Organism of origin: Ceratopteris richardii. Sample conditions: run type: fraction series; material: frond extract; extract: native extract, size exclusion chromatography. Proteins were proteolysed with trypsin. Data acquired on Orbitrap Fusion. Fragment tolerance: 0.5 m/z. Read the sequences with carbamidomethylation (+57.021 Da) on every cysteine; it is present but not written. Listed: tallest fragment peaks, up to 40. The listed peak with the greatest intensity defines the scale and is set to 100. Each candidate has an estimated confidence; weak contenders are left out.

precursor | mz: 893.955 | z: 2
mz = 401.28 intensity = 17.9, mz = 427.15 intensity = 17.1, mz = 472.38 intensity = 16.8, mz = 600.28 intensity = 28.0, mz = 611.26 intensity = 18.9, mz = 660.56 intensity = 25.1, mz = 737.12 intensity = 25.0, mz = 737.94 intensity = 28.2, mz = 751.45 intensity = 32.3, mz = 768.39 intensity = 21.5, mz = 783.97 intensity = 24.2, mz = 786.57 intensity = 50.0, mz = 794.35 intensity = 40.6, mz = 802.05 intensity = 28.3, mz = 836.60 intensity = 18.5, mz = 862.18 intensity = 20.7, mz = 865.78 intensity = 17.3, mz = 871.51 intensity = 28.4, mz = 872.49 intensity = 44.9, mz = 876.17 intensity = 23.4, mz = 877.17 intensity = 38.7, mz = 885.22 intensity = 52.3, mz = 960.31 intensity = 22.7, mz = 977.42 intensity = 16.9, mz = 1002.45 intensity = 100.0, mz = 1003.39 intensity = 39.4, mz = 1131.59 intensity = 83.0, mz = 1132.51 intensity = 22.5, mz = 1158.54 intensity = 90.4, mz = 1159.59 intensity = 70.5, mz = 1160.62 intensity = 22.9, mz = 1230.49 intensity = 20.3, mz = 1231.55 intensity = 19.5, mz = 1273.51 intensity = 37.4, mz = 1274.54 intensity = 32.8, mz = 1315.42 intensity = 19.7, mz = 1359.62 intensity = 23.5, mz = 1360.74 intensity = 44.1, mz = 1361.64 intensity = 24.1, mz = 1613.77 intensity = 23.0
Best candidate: AIELSDPM[Oxidation]ENAGAALIR
ID confidence: confident
Other candidates: n/a
Chemical formula: C75H127N21O27S
Calculated mass: 1785.8931 Da
Bond coverage: 8 of 16
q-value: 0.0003
Species: Ceratopteris richardii
Explained peaks:
y3	401.28
y4	472.38
y6	600.28
y11	1158.54
y12	1273.51
y13	1360.74
y15++	802.05
b4	427.15
b9	1002.45
b13	1315.42
y8-NH3	768.39
b6-H2O	611.26
prec-H2O++	885.22
b9 isotope	1003.39
y11 isotope	1159.59
y12 isotope	1274.54
y13 isotope	1361.64